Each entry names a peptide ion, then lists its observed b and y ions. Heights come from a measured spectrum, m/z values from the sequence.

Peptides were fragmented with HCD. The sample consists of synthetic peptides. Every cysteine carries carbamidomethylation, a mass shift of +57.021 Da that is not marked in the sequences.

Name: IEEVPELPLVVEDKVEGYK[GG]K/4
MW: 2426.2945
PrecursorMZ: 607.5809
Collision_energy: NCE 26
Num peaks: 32
147.11 2 y1
243.13 15 b2
372.18 19 b3
389.25 3 y2
419.23 1 y6++
436.90 1 y10+++
471.24 24 b4
483.27 2 y7++
539.97 99 y13+++
540.79 6 y8++
568.30 4 b5
577.66 5 y14+++
605.31 13 y9++
609.34 8 y4
653.03 55 y16+++
654.84 48 y10++
686.05 4 y17+++
697.34 29 b6
704.38 64 y11++
738.38 9 y5
760.92 28 y12++
809.45 100 y13++
810.42 50 b7
837.45 5 y6
865.99 7 y14++
907.48 2 b8
930.51 4 y15++
965.54 2 y7
979.04 15 y16++
1020.56 5 b9
1080.57 1 y8
1209.61 2 y9

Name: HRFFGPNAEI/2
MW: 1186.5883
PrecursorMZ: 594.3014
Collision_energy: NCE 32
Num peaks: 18
132.10 10 y1
261.14 4 y2
294.17 15 b2
323.17 7 b5++
371.69 11 b6++
428.71 100 b7++
441.24 7 b3
464.23 80 b8++
528.75 37 b9++
543.28 3 y5
588.30 16 b4
600.30 3 y6
645.33 30 b5
742.38 2 b6
856.42 27 b7
927.46 25 b8
1050.54 5 y9
1056.50 17 b9

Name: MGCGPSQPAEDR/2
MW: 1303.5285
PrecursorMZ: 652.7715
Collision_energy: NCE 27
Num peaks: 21
175.12 6 y1
189.07 4 b2
290.15 10 y2
349.10 27 b3
406.12 9 b4
419.19 5 y3
450.21 13 y8++
478.73 11 y9++
490.23 3 y4
558.74 38 y10++
587.28 100 y5
590.21 2 b6
715.34 11 y6
718.26 14 b7
802.37 7 y7
886.35 1 b9
899.42 46 y8
956.44 56 y9
1015.40 3 b10
1116.47 4 y10
1173.50 7 y11

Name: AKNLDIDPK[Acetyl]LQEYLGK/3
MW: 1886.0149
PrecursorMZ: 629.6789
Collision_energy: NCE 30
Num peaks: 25
147.11 5 y1
200.14 8 b2
204.13 20 y2
314.18 3 b3
317.22 10 y3
385.71 1 b7++
425.74 5 y7++
427.27 4 b4
480.28 12 y4
510.79 1 y8++
519.28 5 b9++
542.29 15 b5
559.32 100 y9++
609.32 14 y5
616.83 5 y10++
655.38 14 b6
704.38 2 b12++
737.38 33 y6
770.40 43 b7
850.47 49 y7
1020.57 9 y8
1037.56 16 b9
1117.63 10 y9
1150.65 3 b10
1232.65 1 y10

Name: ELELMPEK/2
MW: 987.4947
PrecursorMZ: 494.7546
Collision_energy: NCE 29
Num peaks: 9
147.11 9 y1
243.13 13 b2
276.16 6 y2
372.18 3 b3
373.21 100 y3
504.25 46 y4
617.33 24 y5
746.38 34 y6
859.46 2 y7

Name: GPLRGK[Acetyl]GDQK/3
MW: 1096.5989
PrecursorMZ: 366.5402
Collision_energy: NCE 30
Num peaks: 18
147.11 19 y1
155.08 24 b2
212.64 3 b4++
268.17 1 b3
275.17 26 y2
326.20 4 b6++
390.20 2 y3
412.22 1 b8++
415.73 17 y7++
424.27 6 b4
447.22 9 y4
472.27 100 y8++
481.29 3 b5
520.80 9 y9++
651.39 5 b6
674.35 7 y6
708.42 3 b7
823.44 3 b8

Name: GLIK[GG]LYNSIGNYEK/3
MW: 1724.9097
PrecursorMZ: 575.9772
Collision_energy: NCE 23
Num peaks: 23
147.11 5 y1
171.11 22 b2
284.20 13 b3
362.19 6 y6++
405.70 6 y7++
462.72 4 y8++
502.28 7 b8++
526.33 8 b4
544.26 11 y9++
553.26 5 y4
600.80 7 y10++
610.28 100 y5
639.42 12 b5
721.87 70 y11++
723.37 29 y6
778.41 93 y12++
802.48 11 b6
810.40 22 y7
916.53 4 b7
924.44 15 y8
1003.56 11 b8
1087.51 4 y9
1200.59 4 y10

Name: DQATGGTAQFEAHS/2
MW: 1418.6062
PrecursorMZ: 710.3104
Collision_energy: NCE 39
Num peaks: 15
106.05 6 y1
243.11 38 y2
244.09 100 b2
314.15 16 y3
315.13 21 b3
416.18 1 b4
443.19 9 y4
590.26 13 y5
718.32 4 y6
789.35 6 y7
890.40 3 y8
947.42 2 y9
1004.44 6 y10
1105.49 3 y11
1176.53 2 y12

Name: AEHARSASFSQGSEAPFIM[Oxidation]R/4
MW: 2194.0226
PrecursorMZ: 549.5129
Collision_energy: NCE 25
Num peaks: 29
175.12 2 y1
201.09 3 b2
322.15 3 y2
338.15 2 b3
340.18 88 y5++
375.70 10 y6++
391.52 1 b11+++
410.53 3 b12+++
435.24 9 y3
439.54 4 b13+++
479.23 4 b9++
482.55 3 b14+++
506.23 4 b15+++
522.75 6 b10++
565.28 2 b5
582.31 16 y4
586.78 13 b11++
615.29 39 b12++
658.80 26 b13++
679.36 100 y5
723.32 66 b14++
750.40 10 y6
758.84 30 b15++
810.39 2 b8
879.44 5 y7
880.90 2 b17++
957.45 5 b9
1044.49 2 b10
1172.54 2 b11